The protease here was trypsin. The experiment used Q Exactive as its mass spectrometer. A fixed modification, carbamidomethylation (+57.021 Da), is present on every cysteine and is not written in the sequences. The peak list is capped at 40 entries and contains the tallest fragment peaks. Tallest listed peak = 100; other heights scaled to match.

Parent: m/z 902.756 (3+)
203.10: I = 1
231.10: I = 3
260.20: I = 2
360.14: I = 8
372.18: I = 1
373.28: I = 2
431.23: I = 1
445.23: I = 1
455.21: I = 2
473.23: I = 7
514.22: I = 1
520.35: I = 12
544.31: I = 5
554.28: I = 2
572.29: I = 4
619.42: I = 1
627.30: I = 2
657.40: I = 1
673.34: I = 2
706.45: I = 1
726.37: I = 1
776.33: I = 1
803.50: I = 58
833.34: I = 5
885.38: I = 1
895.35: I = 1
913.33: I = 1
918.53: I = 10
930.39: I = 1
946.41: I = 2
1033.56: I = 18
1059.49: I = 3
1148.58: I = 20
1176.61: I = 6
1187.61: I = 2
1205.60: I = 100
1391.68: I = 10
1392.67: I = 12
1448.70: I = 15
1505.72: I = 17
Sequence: TEELVTADNGGNGGWGDDDPSVFIIK
How sure: 99%
Other contenders: none
Modifications: none
Precursor neutral mass: 2705.246 Da
Matched peaks:
260.20,y2
373.28,y3
520.35,y4
619.42,y5
706.45,y6
803.50,y7
918.53,y8
1033.56,y9
1148.58,y10
1205.60,y11
1391.68,y12
1448.70,y13
1505.72,y14
231.10,b2
360.14,b3
473.23,b4
572.29,b5
673.34,b6
1059.49,y21-NH3²⁺
455.21,b4-H2O
554.28,b5-H2O
726.37,b7-H2O
203.10,a2
445.23,a4
372.18,internal-EEL
431.23,internal-PSVF
657.40,internal-PSVFII
1392.67,y12 iso1